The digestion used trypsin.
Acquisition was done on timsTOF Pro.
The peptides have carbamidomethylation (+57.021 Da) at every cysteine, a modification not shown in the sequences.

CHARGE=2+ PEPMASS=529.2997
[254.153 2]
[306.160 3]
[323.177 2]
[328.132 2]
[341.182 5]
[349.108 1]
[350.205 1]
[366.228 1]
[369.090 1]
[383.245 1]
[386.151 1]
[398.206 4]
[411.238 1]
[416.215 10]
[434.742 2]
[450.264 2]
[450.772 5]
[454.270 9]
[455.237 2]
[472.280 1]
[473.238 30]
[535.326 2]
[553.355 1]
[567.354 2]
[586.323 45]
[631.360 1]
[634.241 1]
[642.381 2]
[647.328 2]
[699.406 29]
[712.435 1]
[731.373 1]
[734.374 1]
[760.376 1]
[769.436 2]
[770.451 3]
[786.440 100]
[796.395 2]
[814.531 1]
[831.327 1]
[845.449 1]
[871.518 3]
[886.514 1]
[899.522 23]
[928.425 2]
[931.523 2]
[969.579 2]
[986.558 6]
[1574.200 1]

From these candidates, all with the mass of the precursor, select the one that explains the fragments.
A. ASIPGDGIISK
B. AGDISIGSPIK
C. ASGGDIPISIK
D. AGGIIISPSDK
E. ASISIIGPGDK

The peptide is ASISIIGPGDK (E).

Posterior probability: 0.99
Ions assigned: y4 at 416.215, y5 at 473.238, y6 at 586.323, y7 at 699.406, y7 2+ at 350.205, y8 at 786.440, y9 at 899.522, y9 2+ at 450.264, y10 at 986.558, b5 at 472.280, b7 at 642.381, y4-H2O at 398.206, b3-H2O at 254.153, b4-H2O at 341.182, b5-H2O at 454.270, b6-H2O at 567.354